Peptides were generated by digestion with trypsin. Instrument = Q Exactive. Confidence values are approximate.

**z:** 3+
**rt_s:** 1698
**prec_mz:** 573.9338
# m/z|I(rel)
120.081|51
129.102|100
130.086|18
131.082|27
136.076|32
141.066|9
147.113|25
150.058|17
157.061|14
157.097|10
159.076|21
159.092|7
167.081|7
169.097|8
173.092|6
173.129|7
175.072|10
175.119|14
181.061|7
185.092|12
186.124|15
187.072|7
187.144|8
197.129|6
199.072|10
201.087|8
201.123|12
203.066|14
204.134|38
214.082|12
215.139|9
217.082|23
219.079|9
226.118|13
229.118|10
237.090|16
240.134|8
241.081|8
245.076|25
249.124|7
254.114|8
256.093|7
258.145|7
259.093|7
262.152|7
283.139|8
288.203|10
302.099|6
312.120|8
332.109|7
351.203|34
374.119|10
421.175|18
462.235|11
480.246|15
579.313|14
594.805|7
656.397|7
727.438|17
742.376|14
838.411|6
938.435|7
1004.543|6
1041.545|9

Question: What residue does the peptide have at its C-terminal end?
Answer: It is lysine (K).

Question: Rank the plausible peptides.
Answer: ASDEEFGNKYVEFGK
How sure: 99%

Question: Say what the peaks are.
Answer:
mz,ion
120.081,imm. F
129.102,y1-H2O
130.086,y1-NH3
131.082,a2
136.076,imm. Y
141.066,b2-H2O
147.113,y1
159.076,b2
186.124,y2-H2O
204.134,y2
256.093,b3-H2O
332.109,int(SDE)
351.203,y3
374.119,int(DEE)
462.235,y4-H2O
480.246,y4
579.313,y5
594.805,y10^2
742.376,y6
1041.545,y9